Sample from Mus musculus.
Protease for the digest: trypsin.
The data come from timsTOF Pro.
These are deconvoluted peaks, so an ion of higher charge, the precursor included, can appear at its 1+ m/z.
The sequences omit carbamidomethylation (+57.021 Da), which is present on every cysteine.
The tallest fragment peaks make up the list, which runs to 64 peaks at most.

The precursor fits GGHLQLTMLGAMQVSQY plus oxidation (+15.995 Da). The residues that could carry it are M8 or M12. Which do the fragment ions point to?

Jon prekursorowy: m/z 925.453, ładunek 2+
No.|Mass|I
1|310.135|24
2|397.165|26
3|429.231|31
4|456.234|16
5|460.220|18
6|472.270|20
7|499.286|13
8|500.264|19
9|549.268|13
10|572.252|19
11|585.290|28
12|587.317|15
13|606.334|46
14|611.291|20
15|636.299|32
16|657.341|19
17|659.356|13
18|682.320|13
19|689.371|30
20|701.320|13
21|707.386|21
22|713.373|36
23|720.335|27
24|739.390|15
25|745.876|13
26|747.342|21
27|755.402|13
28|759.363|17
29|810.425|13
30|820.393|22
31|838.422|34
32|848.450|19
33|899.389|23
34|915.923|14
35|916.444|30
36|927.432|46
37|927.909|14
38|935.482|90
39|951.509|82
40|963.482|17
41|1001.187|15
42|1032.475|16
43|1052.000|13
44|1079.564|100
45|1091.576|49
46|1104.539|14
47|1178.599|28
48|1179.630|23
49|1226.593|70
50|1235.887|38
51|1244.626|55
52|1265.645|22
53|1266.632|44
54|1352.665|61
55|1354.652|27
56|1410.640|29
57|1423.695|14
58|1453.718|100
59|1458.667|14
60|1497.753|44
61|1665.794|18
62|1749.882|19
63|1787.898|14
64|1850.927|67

The site turns out to be M12: GGHLQLTMLGAM(ox)QVSQY. Localization to M12 is in line with b8 at 838.422, b9 at 951.509 and b11 at 1079.564; localization to M8 is not.

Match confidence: high
Peak identities: 310.135: y2 +QY | 397.165: y3 +S | 899.389: y8 | 606.334: b6 | 707.386: b7 +T | 838.422: b8 +M | 951.509: b9 +L | 1079.564: b11 +GA | 1226.593: b12 +M(ox) | 1354.652: b13 +Q | 1453.718: b14 +V | 689.371: b7-H2O | 810.425: a8 | 916.444: precursor-H2O++